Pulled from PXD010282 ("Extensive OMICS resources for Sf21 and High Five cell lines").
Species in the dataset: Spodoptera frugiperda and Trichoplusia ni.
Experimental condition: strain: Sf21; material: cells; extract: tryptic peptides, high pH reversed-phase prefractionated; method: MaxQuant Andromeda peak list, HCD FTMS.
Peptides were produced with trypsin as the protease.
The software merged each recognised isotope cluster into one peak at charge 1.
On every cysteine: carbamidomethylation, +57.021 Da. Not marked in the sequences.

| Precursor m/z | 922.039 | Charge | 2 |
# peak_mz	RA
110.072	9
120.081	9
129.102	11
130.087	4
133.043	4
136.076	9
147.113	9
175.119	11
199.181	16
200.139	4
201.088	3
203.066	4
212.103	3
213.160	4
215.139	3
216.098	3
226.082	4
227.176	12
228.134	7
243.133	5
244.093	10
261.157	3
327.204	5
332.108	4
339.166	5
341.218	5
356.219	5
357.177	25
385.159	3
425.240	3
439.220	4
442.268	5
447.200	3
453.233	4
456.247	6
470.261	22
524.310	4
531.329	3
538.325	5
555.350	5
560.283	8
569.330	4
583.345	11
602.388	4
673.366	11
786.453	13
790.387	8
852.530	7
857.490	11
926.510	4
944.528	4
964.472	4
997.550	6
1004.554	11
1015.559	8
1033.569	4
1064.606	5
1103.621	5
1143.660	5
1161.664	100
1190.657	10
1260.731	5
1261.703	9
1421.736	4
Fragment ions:
- y1, 147.113
- y6, 602.388
- y8, 852.530
- y10, 1064.606
- y11, 1161.664
- y12, 1260.731
- b2, 227.176
- b3, 356.219
- b4, 470.261
- b5, 583.345
- y1-H2O, 129.102
- y1-NH3, 130.087
- y2-H2O, 200.139
- y11-H2O, 1143.660
- b4-NH3, 453.233
- a2, 199.181
- a4, 442.268
- a5, 555.350
- internal LV, 213.160
- internal IE-CO, 215.139
- internal EN-CO, 216.098
- internal EN-H2O, 226.082
- internal NL, 228.134
- internal IE, 243.133
- internal EN, 244.093
- internal NLV, 327.204
- internal IEN-H2O, 339.166
- internal IEN, 357.177
- internal PPDH, 447.200
- internal ENLV, 456.247
- internal PPDHL, 560.283
- internal PPDHLL, 673.366
- Imm-H, 110.072
Putative IDs:
1. IIENLVPPDHLLLASAK [0.99]
PTMs: none
Theoretical neutral mass: 1842.0615 Da
Intensity explained: 65%
Cleavages seen: 9 of 16
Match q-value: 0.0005
Residues the ladder does not order: P8-D9, H10-L11, L12-A16